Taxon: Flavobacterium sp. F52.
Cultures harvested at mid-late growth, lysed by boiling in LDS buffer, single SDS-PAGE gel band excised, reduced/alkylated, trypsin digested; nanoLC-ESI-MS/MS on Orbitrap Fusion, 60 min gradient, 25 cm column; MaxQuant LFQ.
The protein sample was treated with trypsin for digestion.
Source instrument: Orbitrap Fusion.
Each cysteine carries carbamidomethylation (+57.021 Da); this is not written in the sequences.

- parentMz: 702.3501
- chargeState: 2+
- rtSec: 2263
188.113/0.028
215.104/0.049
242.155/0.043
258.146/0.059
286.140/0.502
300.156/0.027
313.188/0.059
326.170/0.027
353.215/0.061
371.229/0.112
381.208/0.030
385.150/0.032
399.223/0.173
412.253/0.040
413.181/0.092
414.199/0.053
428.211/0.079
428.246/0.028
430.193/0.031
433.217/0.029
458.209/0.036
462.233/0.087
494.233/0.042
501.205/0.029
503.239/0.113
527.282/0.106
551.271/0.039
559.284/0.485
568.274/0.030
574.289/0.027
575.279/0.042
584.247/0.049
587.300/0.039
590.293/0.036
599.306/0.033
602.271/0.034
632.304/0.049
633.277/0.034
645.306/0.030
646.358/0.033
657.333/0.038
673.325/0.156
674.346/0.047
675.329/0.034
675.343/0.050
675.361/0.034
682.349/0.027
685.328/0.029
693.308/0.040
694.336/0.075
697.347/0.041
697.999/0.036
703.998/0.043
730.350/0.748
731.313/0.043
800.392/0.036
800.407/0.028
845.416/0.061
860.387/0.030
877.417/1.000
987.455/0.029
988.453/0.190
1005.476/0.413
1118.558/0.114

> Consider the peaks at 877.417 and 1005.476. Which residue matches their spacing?
The gap is 128.059, which matches glutamine (Q), residue mass 128.059.

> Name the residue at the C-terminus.
Lysine (K)

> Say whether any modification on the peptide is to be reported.
No.

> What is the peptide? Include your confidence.
VDALQFGNPWEK, 99%

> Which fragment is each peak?
  877.417 y7
  730.350 y6
  286.140 b3
  559.284 y4
  1005.476 y8
  988.453 y8-NH3
  399.223 b4
  673.325 y5
  1118.558 y9
  503.239 y8^2
  371.229 a4
  527.282 b5
  413.181 internal PWE
  462.233 y3
  428.211 internal DALQ
  845.416 b8
  258.146 a3
  313.188 internal ALQ
  215.104 b2
  674.346 b6
  494.233 y8-H2O^2
  551.271 y9-NH3^2
  657.333 b6-NH3
  646.358 a6
  860.387 y7-NH3
  381.208 b4-H2O
  987.455 y8-H2O
  300.156 internal DAL